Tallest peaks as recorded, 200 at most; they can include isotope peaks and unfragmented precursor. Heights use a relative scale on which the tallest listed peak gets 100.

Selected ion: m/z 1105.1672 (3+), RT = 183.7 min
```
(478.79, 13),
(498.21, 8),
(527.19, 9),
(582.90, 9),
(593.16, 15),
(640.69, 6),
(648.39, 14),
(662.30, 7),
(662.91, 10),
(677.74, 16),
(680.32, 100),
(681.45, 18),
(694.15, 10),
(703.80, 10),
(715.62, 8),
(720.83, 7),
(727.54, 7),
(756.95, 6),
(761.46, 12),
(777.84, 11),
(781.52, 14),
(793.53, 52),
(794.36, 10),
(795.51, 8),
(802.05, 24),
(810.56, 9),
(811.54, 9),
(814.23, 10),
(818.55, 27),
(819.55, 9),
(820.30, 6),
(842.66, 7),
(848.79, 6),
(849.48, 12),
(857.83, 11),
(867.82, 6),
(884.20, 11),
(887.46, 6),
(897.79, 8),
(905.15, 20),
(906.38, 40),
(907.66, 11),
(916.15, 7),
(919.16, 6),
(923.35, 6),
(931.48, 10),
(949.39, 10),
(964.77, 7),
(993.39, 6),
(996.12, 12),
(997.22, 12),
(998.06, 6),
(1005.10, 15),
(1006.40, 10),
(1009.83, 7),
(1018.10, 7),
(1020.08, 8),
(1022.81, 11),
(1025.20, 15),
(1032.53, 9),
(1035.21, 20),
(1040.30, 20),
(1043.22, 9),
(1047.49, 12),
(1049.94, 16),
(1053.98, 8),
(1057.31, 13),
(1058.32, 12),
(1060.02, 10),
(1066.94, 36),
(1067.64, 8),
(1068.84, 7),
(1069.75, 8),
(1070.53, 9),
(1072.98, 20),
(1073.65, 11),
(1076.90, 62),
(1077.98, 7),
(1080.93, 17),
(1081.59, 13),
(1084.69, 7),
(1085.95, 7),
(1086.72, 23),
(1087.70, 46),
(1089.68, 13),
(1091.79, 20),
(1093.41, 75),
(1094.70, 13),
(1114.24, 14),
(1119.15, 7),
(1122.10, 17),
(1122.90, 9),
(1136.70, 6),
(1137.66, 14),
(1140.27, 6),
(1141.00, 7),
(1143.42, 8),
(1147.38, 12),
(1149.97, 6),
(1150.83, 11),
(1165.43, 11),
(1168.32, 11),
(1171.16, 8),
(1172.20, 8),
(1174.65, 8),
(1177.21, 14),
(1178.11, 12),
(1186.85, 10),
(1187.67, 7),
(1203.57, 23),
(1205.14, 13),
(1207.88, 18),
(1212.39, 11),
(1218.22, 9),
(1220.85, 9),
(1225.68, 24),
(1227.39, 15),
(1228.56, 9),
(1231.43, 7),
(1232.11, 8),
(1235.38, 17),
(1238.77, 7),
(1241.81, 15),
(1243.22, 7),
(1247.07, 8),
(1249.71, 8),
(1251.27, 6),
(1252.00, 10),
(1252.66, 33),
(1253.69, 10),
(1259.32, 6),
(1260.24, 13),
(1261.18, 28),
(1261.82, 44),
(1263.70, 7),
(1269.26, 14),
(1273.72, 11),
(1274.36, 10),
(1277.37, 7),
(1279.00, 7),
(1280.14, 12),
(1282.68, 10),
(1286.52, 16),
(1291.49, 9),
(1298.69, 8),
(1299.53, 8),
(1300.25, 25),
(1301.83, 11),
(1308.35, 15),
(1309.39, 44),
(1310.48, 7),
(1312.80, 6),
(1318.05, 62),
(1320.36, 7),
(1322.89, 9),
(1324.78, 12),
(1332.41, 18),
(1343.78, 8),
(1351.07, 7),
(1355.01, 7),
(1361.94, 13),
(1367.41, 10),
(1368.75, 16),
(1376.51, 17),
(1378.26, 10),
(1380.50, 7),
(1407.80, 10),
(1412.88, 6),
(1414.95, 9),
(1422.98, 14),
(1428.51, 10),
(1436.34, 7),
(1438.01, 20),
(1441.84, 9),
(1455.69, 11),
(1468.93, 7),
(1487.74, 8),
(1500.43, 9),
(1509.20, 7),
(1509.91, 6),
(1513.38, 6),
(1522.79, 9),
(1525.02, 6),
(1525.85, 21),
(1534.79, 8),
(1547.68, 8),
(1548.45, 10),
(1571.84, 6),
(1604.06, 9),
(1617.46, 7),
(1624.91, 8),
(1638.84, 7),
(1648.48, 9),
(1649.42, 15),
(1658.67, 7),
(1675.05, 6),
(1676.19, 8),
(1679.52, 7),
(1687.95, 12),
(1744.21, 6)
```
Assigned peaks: y5 at 593.16 | y6 +S at 680.32 | y7 +L at 793.53 | y8 +L at 906.38 | y13 at 1547.68 | b6 at 818.55 | b9 +SST at 1093.41 | b12 +GSS at 1324.78 | b16^2 at 884.20 | b18^2 +DS(ph) at 1025.20 | b19^2 +E at 1089.68 | b22^2 +DDL at 1261.18 | b23^2 +L at 1318.05 | y6-H2O at 662.30 | y6 13C at 681.45 | y7 13C at 794.36
Suggested sequence: (tmt)-LSTSSLSSTGSSSLLEDS(ph)EDDLLSDSESR 70%; or (tmt)-LSTSSLSSTGSSS(ph)LLEDSEDDLLSDSESR 15%
The fragments leave the site open.
Protein: Inositol-trisphosphate 3-kinase A (Itpka, Q8R071); Location: 118-146; Precursor neutral mass: 3312.480 Da

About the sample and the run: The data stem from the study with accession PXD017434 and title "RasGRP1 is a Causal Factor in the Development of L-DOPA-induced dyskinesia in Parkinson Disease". Sample: Mus musculus. Experimental condition: material: striatum; treatment: L-DOPA; extract: phosphopeptide enrichment (Fe-NTA). Protease used: trypsin. Spectra were recorded on Orbitrap Fusion using CID fragmentation. MS2 resolution: low (0.5 m/z tolerance).